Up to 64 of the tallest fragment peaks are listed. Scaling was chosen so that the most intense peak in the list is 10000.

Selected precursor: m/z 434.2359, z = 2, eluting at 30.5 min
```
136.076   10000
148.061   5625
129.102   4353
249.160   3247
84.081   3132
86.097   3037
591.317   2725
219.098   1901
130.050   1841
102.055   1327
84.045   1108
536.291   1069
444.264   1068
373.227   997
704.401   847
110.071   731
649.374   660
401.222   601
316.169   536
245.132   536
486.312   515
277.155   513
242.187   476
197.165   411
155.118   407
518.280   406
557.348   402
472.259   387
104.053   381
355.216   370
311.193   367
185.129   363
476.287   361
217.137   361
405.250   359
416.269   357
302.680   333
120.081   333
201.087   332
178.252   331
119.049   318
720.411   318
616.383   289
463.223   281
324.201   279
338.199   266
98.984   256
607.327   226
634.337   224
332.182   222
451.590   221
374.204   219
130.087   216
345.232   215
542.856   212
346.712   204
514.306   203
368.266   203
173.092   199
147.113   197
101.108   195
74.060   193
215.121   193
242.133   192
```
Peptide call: YLKMLAE
Estimated confidence: very strong
Molecular formula: C40H66N8O11S
Theoretical neutral mass: 866.4572 Da
Precursor error: +0.1 ppm
Share of listed intensity explained: 76%
Bonds covered: 6 of 6
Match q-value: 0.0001
Taxon: Homo sapiens
Precursor neutral mass: 866.457 Da
Peak annotations: 148.06 [y1], 219.10 [y2], 332.18 [y3], 463.22 [y4], 591.32 [y5], 704.40 [y6], 277.16 [b2], 405.25 [b3], 536.29 [b4], 649.37 [b5], 720.41 [b6], 130.05 [y1-H2O], 201.09 [y2-H2O], 518.28 [b4-H2O], 249.16 [a2], 185.13 [LA internal], 217.14 [ML-CO internal], 242.19 [LK internal], 245.13 [ML internal], 316.17 [MLA internal], 373.23 [LKM internal], 444.26 [KMLA internal], 486.31 [LKML internal], 84.05 [E-H2O immonium], 84.08 [K-NH3 immonium], 86.10 [L/I immonium], 101.11 [K immonium], 102.06 [E immonium], 104.05 [M immonium], 136.08 [Y immonium]

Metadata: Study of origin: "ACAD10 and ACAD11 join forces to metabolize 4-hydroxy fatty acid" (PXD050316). The sample originates from Homo sapiens. Proteins were digested with Glu-C. Acquired on Orbitrap Fusion Lumos with HCD.